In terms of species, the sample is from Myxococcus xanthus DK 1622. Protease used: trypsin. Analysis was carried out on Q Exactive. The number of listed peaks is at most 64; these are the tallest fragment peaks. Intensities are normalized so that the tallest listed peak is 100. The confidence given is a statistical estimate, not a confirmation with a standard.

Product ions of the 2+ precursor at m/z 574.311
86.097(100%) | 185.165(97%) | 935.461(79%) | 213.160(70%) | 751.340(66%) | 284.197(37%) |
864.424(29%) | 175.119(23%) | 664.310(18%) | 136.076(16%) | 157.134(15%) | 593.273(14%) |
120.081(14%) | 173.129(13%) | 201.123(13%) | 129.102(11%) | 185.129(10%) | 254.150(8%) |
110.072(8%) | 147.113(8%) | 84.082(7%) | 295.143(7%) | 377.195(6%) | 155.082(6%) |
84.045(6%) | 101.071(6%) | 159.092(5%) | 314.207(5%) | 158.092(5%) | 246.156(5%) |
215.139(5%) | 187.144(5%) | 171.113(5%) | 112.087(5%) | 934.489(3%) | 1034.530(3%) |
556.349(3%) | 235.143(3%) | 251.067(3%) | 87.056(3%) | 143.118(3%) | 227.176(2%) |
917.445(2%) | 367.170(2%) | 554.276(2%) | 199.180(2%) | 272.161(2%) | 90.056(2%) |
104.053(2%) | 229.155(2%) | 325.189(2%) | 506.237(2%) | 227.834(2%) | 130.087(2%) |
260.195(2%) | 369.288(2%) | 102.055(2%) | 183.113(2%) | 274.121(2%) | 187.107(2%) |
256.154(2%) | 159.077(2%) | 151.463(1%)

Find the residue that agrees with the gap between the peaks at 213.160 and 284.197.
The gap equals 71.037 and corresponds to alanine (A), which has a residue mass of 71.037.

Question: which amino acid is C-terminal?
That is arginine (R).

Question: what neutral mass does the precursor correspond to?
1146.607 Da, found by subtracting 1.00728 from the m/z and multiplying the difference by 2.

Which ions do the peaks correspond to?
immonium E-H2O 84.045, immonium L/I 86.097, immonium E 102.055, immonium M 104.053, immonium R-NH3 112.087, int(VA-CO) 143.118, int(AL-CO) 157.134, y1-NH3 158.092, int(SA) 159.077, int(VA) 171.113, int(LS-CO) 173.129, y1 175.119, int(LS-H2O) 183.113, int(AL) 185.129, a2 185.165, int(LS) 201.123, b2 213.160, y2 246.156, int(ALS-H2O) 254.150, int(ALS) 272.161, b3 284.197, y7-H2O++ 367.170, y3 377.195, y4 506.237, y5 593.273, y6 664.310, y7 751.340, y8 864.424, y9-H2O 917.445, y9 935.461, y10 1034.530

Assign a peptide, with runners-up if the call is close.
LVALSASEMAR - 0.99

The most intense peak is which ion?
m/z 86.097 is immonium L/I: the immonium ion of leucine or isoleucine.

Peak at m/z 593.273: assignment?
Ion: y5. m/z: 593.273. Corresponds to the last 5 residues (SEMAR), charge 1+.

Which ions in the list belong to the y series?
y1, y2, y3, y4, y5, y6, y7, y8, y9 and y10.